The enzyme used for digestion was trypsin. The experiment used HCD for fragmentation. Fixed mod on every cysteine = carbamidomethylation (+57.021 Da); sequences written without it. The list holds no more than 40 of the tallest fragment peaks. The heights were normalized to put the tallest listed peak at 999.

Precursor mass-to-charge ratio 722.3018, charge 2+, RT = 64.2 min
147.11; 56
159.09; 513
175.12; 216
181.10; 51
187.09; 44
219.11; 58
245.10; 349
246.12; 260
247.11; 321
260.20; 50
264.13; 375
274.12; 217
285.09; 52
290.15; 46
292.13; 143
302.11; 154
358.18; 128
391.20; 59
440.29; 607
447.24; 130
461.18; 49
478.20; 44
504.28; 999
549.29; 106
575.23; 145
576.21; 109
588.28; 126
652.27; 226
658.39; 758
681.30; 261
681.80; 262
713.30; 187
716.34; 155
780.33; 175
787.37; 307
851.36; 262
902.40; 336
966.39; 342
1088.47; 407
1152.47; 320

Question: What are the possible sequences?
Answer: QYWDAQNM[Oxidation]TDR
Reliability: 99%

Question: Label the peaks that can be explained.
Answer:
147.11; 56 unassigned
159.09; 513 immonium W
175.12; 216 y1
181.10; 51 unassigned
187.09; 44 unassigned
219.11; 58 unassigned
245.10; 349 unassigned
246.12; 260 unassigned
247.11; 321 unassigned
260.20; 50 unassigned
264.13; 375 a2
274.12; 217 b2-18
285.09; 52 unassigned
290.15; 46 y2
292.13; 143 b2
302.11; 154 unassigned
358.18; 128 unassigned
391.20; 59 y3
440.29; 607 unassigned
447.24; 130 unassigned
461.18; 49 b3-17
478.20; 44 b3
504.28; 999 unassigned
549.29; 106 unassigned
575.23; 145 b4-18
576.21; 109 b4-17
588.28; 126 unassigned
652.27; 226 y5
658.39; 758 unassigned
681.30; 261 unassigned
681.80; 262 unassigned
713.30; 187 parent-18^2+
716.34; 155 unassigned
780.33; 175 y6
787.37; 307 y7-64
851.36; 262 y7
902.40; 336 y8-64
966.39; 342 y8
1088.47; 407 y9-64
1152.47; 320 y9

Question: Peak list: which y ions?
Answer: y1, y2, y3, y5, y6, y7, y8 and y9.

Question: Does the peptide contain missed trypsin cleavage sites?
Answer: No, none.